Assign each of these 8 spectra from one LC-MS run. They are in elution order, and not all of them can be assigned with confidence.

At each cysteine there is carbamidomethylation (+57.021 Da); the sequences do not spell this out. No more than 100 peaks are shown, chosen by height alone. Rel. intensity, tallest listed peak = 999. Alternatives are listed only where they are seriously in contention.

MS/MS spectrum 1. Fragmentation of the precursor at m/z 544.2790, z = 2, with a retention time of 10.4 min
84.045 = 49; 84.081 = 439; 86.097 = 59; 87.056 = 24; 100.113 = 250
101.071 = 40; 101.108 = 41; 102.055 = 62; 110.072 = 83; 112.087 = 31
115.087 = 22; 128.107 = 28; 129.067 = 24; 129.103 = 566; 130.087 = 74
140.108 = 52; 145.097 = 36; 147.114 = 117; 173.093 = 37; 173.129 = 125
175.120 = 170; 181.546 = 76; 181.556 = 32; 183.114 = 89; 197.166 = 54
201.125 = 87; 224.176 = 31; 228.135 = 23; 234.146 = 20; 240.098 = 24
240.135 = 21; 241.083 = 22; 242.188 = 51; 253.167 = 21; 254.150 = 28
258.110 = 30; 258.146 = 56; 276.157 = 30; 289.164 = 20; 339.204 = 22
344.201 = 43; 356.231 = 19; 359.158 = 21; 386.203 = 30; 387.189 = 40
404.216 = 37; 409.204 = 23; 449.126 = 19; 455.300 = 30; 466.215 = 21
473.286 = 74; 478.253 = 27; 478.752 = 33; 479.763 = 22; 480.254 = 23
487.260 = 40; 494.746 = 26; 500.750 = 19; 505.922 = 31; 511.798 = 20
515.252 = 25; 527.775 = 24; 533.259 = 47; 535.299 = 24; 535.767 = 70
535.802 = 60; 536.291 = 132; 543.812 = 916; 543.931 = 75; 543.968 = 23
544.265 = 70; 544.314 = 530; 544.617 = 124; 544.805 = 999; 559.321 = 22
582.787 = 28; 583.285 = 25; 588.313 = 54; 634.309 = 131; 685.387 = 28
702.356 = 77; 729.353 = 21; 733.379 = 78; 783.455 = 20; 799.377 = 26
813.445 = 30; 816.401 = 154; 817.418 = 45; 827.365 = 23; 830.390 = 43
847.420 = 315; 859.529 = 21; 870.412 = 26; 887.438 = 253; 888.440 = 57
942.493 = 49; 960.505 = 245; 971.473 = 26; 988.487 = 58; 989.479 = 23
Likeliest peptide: VTANNDK[+56.0262]NR [90%]
Peak assignments: N immonium at 87.056; R-NH3 immonium at 112.087; a(2) at 173.129; y(1) at 175.120; b(2)-H2O at 183.114; b(2) at 201.125; b(3)-H2O at 254.150; y(2) at 289.164; b(4) at 386.203; y(3) at 473.286; y(8)++ at 494.746; prec-NH3++ at 535.767; y(4) at 588.313; y(5) at 702.356; y(6)-NH3 at 799.377; y(6) at 816.401; y(7)-NH3 at 870.412; y(7) at 887.438; y(7) 13C at 888.440; y(8) at 988.487

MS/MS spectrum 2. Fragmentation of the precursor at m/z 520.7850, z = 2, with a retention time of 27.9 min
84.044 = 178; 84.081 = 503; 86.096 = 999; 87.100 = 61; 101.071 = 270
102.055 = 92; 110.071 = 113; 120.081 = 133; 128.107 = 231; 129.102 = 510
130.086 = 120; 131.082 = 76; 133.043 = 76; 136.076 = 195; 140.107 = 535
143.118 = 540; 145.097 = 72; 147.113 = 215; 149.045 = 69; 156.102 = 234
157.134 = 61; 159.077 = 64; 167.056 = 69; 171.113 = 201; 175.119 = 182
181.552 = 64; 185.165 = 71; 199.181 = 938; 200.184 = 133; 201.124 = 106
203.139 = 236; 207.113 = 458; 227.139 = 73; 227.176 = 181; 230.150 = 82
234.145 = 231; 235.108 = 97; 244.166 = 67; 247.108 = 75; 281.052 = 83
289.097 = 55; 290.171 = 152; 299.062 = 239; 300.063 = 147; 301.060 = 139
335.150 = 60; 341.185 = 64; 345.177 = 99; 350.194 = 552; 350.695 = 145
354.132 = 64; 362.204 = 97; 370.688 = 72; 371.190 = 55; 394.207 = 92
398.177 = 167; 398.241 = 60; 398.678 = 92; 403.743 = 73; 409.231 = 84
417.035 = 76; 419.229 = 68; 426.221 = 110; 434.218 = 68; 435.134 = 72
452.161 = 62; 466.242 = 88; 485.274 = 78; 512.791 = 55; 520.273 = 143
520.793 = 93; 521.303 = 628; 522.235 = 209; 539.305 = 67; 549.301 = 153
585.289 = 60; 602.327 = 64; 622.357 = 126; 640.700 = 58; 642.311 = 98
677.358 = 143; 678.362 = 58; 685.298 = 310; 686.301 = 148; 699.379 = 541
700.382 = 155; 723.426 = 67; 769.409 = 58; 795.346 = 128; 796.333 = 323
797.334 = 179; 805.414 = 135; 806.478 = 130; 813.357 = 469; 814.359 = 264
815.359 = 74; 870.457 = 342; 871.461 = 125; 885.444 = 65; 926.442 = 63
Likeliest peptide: AVTK[+56.0262]YTSSK [35%]
Peak assignments: K-NH3 immonium at 84.081; y(1)-H2O at 129.102; y(1)-NH3 at 130.086; Y immonium at 136.076; a(2) at 143.118; y(1) at 147.113; b(2) at 171.113; y(2) at 234.145; a(3) at 244.166; y(5) at 585.289; y(6) at 769.409; y(7) at 870.457; y(7) 13C at 871.461

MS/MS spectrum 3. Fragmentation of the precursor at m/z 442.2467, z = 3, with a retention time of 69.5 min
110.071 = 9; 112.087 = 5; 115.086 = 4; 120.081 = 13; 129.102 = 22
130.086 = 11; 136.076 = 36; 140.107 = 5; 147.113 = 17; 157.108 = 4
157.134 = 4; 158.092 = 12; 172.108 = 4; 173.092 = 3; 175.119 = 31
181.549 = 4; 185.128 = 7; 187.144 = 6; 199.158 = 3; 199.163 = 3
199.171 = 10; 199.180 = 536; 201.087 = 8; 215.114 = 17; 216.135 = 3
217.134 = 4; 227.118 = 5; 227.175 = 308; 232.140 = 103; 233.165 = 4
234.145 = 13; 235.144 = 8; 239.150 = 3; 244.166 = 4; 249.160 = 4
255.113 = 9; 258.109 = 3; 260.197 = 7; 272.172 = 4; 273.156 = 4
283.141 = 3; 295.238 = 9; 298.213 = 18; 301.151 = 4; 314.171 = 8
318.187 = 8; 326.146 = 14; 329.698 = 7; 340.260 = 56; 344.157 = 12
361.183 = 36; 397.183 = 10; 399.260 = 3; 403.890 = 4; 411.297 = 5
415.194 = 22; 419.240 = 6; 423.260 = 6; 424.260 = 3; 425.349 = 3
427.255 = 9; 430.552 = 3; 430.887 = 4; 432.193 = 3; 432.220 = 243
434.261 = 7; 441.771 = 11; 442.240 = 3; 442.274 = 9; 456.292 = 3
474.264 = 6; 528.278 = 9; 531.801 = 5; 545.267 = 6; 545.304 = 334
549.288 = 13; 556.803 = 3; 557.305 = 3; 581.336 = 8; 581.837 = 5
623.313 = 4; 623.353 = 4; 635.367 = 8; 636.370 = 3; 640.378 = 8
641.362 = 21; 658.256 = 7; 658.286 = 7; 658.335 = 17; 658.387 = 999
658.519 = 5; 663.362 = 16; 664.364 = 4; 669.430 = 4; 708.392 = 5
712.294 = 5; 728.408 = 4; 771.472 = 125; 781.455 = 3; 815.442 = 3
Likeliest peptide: YVRPFLN[+0.9840]SISK [85%]
Peak assignments: R-NH3 immonium at 112.087; F immonium at 120.081; y(1)-H2O at 129.102; y(1)-NH3 at 130.086; Y immonium at 136.076; y(1) at 147.113; y(2)-H2O at 216.135; y(2) at 234.145; a(2) at 235.144; b(3) at 419.240; y(4) at 434.261; y(9)++ at 531.801; y(5) at 549.288; y(10)++ at 581.336; y(10)++ 13C at 581.837; a(5) at 635.367; a(5) 13C at 636.370; b(5) at 663.362; b(5) 13C at 664.364

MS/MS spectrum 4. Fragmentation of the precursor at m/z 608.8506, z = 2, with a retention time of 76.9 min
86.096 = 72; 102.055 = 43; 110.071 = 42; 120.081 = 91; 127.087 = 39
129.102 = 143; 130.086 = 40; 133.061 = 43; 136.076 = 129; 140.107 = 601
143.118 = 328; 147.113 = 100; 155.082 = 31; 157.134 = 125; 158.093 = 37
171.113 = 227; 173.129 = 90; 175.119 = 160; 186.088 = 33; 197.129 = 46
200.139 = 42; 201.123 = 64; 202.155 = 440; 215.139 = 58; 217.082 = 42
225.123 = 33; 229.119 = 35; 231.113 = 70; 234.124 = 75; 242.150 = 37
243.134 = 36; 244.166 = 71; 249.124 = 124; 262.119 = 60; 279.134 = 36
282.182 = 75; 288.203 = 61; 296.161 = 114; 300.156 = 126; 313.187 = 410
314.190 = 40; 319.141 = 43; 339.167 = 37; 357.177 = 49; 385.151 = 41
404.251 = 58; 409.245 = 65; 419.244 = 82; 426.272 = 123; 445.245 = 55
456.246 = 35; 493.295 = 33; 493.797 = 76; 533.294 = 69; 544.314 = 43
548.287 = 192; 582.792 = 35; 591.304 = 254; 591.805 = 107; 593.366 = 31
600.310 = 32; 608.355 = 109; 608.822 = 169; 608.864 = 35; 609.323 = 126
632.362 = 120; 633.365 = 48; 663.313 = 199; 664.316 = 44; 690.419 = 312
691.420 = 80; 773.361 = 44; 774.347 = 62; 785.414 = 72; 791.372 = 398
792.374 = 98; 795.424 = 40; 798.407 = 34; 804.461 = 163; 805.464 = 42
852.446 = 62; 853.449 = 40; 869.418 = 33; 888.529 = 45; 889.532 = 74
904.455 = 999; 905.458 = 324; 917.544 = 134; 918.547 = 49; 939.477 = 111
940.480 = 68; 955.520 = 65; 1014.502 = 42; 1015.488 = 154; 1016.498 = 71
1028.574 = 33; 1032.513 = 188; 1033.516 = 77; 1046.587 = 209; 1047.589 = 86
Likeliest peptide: AVELNPK[+56.0262]YVK [90%]
Peak assignments: L/I immonium at 86.096; E immonium at 102.055; y(1)-H2O at 129.102; y(1)-NH3 at 130.086; Y immonium at 136.076; a(2) at 143.118; y(1) at 147.113; b(2) at 171.113; b(3) at 300.156; int(ELN-H2O) at 339.167; int(ELN) at 357.177; y(3) at 409.245; int(PK[+56.0262]Y) at 445.245; int(VELN) at 456.246; int(PK[+56.0262]YV) at 544.314; y(4) at 593.366; y(5) at 690.419; y(5) 13C at 691.420; y(6) at 804.461; y(6) 13C at 805.464; y(7) at 917.544; y(7) 13C at 918.547; y(8)-H2O at 1028.574; y(8) at 1046.587; y(8) 13C at 1047.589

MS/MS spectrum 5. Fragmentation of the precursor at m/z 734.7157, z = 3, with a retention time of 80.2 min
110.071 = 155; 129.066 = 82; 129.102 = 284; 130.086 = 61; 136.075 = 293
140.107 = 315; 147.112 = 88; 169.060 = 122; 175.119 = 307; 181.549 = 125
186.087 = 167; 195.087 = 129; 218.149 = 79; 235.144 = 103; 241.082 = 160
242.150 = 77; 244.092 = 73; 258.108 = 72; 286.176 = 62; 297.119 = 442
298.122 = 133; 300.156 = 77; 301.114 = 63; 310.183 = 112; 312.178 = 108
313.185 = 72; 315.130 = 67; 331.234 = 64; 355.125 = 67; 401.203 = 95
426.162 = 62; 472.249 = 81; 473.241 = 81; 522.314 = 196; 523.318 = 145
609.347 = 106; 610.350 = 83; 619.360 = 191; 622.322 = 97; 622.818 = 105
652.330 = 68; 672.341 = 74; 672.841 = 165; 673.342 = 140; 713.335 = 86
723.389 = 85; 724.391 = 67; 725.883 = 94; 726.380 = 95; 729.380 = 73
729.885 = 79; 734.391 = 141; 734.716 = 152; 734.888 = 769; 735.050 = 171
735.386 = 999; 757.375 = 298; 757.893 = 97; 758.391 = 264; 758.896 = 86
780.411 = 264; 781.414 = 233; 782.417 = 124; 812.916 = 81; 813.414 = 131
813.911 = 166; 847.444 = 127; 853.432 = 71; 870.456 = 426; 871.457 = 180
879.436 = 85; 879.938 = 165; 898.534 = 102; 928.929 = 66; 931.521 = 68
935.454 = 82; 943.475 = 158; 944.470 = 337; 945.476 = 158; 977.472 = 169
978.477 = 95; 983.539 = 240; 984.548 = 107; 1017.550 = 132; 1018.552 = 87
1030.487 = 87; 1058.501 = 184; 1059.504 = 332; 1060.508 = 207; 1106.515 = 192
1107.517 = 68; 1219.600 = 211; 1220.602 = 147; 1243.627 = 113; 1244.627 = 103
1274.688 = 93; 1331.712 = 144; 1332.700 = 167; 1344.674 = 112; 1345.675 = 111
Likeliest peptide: KLEEEQIILEDQN[+0.9840]CKLAK [98%]
Peak assignments: y(1)-H2O at 129.102; y(1)-NH3 at 130.086; y(1) at 147.112; y(2) at 218.149; y(5)++ at 310.183; y(3) at 331.234; y(5) at 619.360; y(12)++ at 723.389; b(12)-H2O++ at 725.883; b(12)-H2O++ 13C at 726.380; a(6) at 729.380; prec+++ at 734.716; prec+++ 13C at 735.050; b(6) at 757.375; b(7)-NH3 at 853.432; b(7) at 870.456; b(7) 13C at 871.457; y(8) at 977.472; y(8) 13C at 978.477; b(8) at 983.539; b(8) 13C at 984.548; y(9) at 1106.515; y(9) 13C at 1107.517; y(10) at 1219.600; y(10) 13C at 1220.602

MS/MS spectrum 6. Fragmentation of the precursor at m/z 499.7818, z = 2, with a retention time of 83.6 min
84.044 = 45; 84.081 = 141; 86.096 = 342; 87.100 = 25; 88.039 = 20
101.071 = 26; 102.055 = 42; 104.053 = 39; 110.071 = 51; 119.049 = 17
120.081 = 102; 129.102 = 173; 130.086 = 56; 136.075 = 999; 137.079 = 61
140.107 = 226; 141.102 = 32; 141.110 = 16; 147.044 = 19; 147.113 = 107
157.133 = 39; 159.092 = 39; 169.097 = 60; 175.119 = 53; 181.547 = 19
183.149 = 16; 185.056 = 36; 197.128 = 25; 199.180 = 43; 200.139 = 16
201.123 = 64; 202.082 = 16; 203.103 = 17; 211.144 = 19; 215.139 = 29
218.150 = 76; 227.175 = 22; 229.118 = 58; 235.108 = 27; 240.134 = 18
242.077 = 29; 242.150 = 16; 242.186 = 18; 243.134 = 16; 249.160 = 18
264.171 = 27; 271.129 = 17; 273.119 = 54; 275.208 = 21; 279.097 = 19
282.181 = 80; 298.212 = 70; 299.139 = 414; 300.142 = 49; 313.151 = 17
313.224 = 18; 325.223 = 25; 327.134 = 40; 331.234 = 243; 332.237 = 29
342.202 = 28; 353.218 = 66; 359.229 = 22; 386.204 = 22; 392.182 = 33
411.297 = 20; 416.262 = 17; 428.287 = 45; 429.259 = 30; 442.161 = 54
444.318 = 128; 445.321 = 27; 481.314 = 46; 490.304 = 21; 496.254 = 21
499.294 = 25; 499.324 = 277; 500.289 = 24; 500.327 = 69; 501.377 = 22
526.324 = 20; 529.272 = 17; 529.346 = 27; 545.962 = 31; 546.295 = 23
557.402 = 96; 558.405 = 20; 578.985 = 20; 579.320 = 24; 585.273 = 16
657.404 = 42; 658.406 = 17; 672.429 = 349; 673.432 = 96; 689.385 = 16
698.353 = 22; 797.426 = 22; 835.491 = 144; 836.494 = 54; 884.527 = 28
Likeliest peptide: YYDILK[+56.0262]K [90%]
Peak assignments: K-NH3 immonium at 84.081; L/I immonium at 86.096; L/I immonium 13C at 87.100; D immonium at 88.039; y(1)-H2O at 129.102; y(1)-NH3 at 130.086; Y immonium at 136.075; Y immonium 13C at 137.079; y(1) at 147.113; int(IL-CO) at 199.180; int(DI-CO) at 201.123; int(IL) at 227.175; int(DI) at 229.118; int(YD) at 279.097; int(LK[+56.0262]) at 298.212; a(2) at 299.139; a(2) 13C at 300.142; y(2)-H2O at 313.224; b(2) at 327.134; y(2) at 331.234; y(2) 13C at 332.237; int(DIL) at 342.202; int(YDI) at 392.182; int(ILK[+56.0262]) at 411.297; b(3) at 442.161; y(3) at 444.318; y(3) 13C at 445.321; int(DILK[+56.0262]) at 526.324; y(4) at 557.402; y(4) 13C at 558.405; y(5) at 672.429; y(5) 13C at 673.432; y(6) at 835.491; y(6) 13C at 836.494

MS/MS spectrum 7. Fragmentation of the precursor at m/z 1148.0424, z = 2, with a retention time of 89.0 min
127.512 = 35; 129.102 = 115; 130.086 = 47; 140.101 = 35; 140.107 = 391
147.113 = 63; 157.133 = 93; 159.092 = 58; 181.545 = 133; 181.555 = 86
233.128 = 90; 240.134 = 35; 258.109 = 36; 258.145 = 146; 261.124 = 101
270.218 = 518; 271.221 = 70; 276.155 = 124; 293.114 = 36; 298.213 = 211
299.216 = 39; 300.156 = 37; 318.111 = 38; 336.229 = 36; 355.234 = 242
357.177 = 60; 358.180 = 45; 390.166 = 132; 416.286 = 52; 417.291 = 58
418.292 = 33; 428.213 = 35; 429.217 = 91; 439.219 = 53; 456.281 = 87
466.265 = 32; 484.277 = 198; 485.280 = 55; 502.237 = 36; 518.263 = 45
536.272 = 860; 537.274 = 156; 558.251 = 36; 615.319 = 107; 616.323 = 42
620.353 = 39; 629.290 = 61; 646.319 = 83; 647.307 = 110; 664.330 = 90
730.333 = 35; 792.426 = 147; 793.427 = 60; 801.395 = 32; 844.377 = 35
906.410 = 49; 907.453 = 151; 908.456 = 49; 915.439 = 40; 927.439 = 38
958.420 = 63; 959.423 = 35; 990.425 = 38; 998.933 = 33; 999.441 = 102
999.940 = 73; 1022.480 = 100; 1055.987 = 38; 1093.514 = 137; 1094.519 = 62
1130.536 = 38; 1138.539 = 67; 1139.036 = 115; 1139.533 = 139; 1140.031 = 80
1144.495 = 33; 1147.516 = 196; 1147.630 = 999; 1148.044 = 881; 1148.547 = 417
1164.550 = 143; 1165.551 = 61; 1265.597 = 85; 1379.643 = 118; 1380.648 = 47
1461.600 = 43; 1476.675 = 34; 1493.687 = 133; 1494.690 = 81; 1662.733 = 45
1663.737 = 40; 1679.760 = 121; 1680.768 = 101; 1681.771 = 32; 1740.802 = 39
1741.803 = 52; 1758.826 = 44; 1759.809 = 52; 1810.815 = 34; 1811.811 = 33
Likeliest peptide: K[+56.0262]LGEMWNNTAADDKQPYEK as its M+1 isotope [75%]
Peak assignments: y(1)-H2O at 129.102; y(1)-NH3 at 130.086; y(1) at 147.113; a(1) at 157.133; W immonium at 159.092; int(PY-CO) at 233.128; int(AAD) at 258.109; y(2)-H2O at 258.145; int(PY) at 261.124; a(2) at 270.218; a(2) 13C at 271.221; y(2) at 276.155; int(YE) at 293.114; b(2) at 298.213; b(2) 13C at 299.216; int(LGE) at 300.156; int(GEM) at 318.111; b(3) at 355.234; int(PYE) at 390.166; y(3) at 439.219; a(4) at 456.281; b(4)-H2O at 466.265; b(4) at 484.277; b(4) 13C at 485.280; y(4)-H2O at 518.263; y(4) at 536.272; y(4) 13C at 537.274; b(5) at 615.319; b(5) 13C at 616.323; y(5)-H2O at 646.319; y(5)-NH3 at 647.307; y(5) at 664.330; y(6) at 792.426; y(6) 13C at 793.427; b(6) at 801.395; y(7) at 907.453; y(7) 13C at 908.456; b(7) at 915.439; y(17)-NH3++ at 990.425; y(17)++ at 998.933; y(17)++ 13C at 999.441; y(17)++ 13C2 at 999.940; y(8) at 1022.480; y(9) at 1093.514; y(9) 13C at 1094.519; prec-H2O++ at 1138.539; prec-NH3++ at 1139.036; prec-NH3++ 13C at 1139.533; prec-NH3++ 13C2 at 1140.031; y(10) at 1164.550; y(10) 13C at 1165.551; y(11) at 1265.597; y(12) at 1379.643; y(12) 13C at 1380.648; y(13) at 1493.687; y(13) 13C at 1494.690; y(14)-NH3 at 1662.733; y(14)-NH3 13C at 1663.737; y(14) at 1679.760; y(14) 13C at 1680.768; y(14) 13C2 at 1681.771; b(15)-H2O at 1740.802; b(15)-H2O 13C at 1741.803; b(15) at 1758.826; y(15) at 1810.815; y(15) 13C at 1811.811

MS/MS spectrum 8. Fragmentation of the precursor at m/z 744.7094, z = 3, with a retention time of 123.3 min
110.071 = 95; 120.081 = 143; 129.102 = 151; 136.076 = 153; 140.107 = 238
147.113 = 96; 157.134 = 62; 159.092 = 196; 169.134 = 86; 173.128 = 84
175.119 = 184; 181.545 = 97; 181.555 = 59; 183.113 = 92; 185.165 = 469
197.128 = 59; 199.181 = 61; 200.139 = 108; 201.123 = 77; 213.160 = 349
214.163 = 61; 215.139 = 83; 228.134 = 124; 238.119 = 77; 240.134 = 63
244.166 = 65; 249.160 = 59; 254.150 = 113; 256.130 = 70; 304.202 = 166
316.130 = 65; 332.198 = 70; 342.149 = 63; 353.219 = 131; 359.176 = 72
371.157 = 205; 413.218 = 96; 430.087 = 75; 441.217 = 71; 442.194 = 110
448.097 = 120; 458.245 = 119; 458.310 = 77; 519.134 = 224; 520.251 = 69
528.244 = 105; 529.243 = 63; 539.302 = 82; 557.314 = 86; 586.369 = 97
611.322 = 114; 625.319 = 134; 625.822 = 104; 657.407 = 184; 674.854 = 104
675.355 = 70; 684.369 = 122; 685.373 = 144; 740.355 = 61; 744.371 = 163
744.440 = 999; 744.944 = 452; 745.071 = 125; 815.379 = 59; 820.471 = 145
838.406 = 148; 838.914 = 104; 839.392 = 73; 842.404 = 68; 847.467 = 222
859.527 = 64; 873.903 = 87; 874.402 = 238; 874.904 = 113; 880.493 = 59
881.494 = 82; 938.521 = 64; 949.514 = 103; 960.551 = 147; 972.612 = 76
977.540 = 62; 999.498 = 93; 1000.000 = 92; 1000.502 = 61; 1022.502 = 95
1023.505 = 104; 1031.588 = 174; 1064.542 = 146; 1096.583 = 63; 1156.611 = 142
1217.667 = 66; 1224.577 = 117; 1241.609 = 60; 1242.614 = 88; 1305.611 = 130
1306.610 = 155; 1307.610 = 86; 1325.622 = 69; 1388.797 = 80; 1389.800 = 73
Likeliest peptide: QVMVVPVGPTCDEYAQK[+56.0262]VR [90%]
Peak assignments: Y immonium at 136.076; y(1) at 175.119; a(2) at 200.139; b(2) at 228.134; int(GPT-H2O) at 238.119; int(PVG) at 254.150; int(GPT) at 256.130; b(3)-NH3 at 342.149; int(VPVG) at 353.219; b(3) at 359.176; b(4)-NH3 at 441.217; b(4) at 458.245; y(3) at 458.310; b(5)-H2O at 539.302; b(5) at 557.314; y(4) at 586.369; y(16)+++ at 625.319; y(5) at 657.407; y(12)++ at 740.355; y(6) at 820.471; y(14)++ at 838.406; y(14)++ 13C at 838.914; y(7) at 949.514; y(8) at 1064.542; y(9) at 1224.577; y(10) at 1325.622

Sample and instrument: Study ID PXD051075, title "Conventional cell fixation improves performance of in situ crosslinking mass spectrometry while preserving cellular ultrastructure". The study covers Escherichia coli and Homo sapiens. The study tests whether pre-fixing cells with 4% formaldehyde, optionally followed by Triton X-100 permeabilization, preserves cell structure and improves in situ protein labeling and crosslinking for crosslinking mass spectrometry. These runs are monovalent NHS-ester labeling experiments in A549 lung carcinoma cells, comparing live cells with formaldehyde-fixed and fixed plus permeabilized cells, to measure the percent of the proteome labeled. Conditions of this sample: strain: A549; material: cells; treatment: no fixation; dose: 1 mM labeling reagent; time: 30 min labeling; medium: Ham's F-12K with 10% FBS. Enzyme: trypsin. Mass spectrometer: Orbitrap Eclipse. Fragmentation method: HCD.